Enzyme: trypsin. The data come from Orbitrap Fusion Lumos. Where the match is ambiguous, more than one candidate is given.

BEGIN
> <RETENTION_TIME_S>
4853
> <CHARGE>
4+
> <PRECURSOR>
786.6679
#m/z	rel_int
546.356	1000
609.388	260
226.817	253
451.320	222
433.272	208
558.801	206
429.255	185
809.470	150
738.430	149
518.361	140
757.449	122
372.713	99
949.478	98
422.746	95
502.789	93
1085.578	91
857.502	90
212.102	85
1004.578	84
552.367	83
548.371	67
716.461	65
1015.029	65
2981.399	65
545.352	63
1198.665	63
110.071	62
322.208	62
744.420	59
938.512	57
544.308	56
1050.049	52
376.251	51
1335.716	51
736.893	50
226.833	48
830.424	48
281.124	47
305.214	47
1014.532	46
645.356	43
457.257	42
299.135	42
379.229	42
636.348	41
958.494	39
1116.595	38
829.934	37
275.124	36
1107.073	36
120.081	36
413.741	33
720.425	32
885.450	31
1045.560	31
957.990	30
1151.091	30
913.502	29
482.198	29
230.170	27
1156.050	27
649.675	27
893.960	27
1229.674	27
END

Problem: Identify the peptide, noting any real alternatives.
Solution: (tmtpro)-AGLPNSSNALQQWHHLFEAEGTK(tmtpro)
Match confidence: near certain

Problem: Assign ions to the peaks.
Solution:
H immonium 110.07
F immonium 120.08
int(PN) 212.10
int(HH) 275.12
int(PNS-H2O) 281.12
int(PNS) 299.14
intact tag 305.21
b1 376.25
b2 433.27
y1 451.32
a3 518.36
b3 546.36
y2 552.37
y3 609.39
y4-H2O 720.43
y10²⁺ 736.89
y4 738.43
b5 757.45
y5 809.47
y11²⁺ 829.93
y12-NH3²⁺ 885.45
y12²⁺ 893.96
b7-H2O 913.50
y6 938.51
y13-NH3²⁺ 949.48
y13²⁺ 957.99
y13²⁺ iso1 958.49
y14²⁺ 1014.53
y14²⁺ iso1 1015.03
b8 1045.56
y15²⁺ 1050.05
y7 1085.58
y16²⁺ 1107.07
b9 1116.60
y8 1198.67
b10 1229.67
y9 1335.72

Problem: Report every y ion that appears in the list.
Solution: y1, y2, y3, y4, y5, y6, y7, y8, y9, y10, y11, y12, y13, y14, y15 and y16.

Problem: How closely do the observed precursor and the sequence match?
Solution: Theoretical m/z 786.6684; mass error -0.6 ppm.

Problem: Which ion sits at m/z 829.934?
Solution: m/z 829.934, ion y11²⁺, the last 11 residues (WHHLFEAEGTK), charge 2+.

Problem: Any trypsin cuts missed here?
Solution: None were missed.